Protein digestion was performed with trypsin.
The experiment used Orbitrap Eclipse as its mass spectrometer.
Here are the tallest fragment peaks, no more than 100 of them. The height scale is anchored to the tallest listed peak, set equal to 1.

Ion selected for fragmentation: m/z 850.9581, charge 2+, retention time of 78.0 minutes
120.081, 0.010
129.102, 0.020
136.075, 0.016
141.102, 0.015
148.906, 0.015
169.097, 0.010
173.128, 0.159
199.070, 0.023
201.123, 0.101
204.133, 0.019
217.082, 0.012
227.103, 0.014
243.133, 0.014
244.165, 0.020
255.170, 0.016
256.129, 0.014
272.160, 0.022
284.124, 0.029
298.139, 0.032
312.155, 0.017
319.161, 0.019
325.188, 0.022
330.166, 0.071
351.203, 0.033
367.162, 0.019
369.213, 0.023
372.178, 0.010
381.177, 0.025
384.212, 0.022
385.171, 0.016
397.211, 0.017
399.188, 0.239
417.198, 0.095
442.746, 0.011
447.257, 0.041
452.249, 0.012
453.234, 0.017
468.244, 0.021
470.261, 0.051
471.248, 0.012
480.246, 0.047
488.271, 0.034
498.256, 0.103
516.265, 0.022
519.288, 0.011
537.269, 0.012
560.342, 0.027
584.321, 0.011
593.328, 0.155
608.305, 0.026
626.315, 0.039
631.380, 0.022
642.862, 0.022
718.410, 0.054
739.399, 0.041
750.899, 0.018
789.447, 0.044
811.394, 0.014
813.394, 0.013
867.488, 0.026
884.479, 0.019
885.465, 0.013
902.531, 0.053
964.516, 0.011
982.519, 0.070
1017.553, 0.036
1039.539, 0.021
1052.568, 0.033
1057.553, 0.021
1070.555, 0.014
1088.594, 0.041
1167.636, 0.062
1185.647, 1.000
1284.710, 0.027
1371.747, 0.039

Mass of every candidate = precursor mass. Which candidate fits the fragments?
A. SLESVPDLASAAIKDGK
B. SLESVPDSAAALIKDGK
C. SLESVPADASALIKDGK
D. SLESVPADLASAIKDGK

Answer: D

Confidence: high
Identified fragments: {"204.133": "y2+", "319.161": "y3+", "447.257": "y4+", "560.342": "y5+", "631.380": "y6+", "718.410": "y7+", "789.447": "y8+", "902.531": "y9+", "1017.553": "y10+", "1088.594": "y11+", "1185.647": "y12+", "593.328": "y12++", "1284.710": "y13+", "642.862": "y13++", "1371.747": "y14+", "750.899": "y15++", "201.123": "b2+", "330.166": "b3+", "417.198": "b4+", "516.265": "b5+", "129.102": "y1-H2O+", "1167.636": "y12-H2O+", "584.321": "y12-H2O++", "312.155": "b3-H2O+", "399.188": "b4-H2O+", "498.256": "b5-H2O+", "173.128": "a2+", "488.271": "a5+", "141.102": "int PA-CO", "169.097": "int PA", "199.070": "int ES-H2O", "217.082": "int ES", "243.133": "int LE", "272.160": "int LAS", "284.124": "int PAD", "397.211": "int PADL", "468.244": "int PADLA"}